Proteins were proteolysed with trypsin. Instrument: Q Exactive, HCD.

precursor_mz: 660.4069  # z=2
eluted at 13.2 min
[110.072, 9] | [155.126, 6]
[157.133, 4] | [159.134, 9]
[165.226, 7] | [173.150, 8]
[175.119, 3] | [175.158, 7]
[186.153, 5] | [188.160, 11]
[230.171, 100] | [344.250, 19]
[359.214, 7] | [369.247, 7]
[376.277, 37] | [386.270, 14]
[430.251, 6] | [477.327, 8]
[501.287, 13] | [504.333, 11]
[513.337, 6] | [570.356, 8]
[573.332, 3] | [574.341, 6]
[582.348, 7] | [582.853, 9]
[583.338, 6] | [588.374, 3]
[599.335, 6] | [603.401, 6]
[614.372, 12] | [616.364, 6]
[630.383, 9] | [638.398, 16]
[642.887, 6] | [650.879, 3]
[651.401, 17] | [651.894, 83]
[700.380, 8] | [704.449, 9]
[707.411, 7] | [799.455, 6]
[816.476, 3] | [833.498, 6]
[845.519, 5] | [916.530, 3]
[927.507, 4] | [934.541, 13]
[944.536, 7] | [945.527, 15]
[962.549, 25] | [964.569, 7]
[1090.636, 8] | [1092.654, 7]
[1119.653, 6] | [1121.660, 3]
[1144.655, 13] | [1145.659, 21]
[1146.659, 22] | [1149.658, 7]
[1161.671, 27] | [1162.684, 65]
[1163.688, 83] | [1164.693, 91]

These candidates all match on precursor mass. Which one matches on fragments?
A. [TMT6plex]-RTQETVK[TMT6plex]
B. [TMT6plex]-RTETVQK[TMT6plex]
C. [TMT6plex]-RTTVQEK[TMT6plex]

Candidate B, [TMT6plex]-RTETVQK[TMT6plex]. Ion types: b and y; matched: 5 for A, 10 for B and 6 for C.

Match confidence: confident, 99%
Fragment annotation:
intact tag 230.17
y1 376.28
b1 386.27
y2 504.33
b3-17 599.34
y3 603.40
b3 616.36
prec-18^2+ 651.40
prec-17^2+ 651.89
b4-17 700.38
y4 704.45
b5-17 799.46
b5 816.48
y5 833.50
y6-18 916.53
b6-17 927.51
y6 934.54
b6 944.54